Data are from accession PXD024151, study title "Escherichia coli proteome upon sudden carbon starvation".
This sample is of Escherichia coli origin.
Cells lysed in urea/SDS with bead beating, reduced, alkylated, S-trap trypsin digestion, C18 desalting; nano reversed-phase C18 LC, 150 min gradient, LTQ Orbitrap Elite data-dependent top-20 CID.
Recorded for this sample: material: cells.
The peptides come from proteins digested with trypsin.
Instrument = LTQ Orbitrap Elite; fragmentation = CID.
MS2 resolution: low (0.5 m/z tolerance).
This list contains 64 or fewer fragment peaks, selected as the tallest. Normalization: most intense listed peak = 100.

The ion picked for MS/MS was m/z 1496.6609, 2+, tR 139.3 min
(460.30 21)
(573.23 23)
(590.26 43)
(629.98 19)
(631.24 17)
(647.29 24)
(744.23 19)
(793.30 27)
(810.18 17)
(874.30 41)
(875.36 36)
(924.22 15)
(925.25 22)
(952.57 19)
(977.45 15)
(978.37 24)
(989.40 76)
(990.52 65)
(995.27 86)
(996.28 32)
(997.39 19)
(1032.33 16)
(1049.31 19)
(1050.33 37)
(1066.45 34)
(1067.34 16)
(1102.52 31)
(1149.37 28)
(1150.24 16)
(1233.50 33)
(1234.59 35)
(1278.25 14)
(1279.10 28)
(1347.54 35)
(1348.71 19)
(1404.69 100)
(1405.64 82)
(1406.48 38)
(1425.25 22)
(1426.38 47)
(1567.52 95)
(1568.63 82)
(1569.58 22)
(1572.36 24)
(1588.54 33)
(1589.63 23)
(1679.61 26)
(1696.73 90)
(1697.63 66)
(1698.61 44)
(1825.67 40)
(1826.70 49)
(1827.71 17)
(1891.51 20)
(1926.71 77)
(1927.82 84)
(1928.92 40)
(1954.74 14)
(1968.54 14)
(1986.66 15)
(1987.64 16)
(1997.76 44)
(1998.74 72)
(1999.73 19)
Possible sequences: no confident match
Observed mass: 2991.307 Da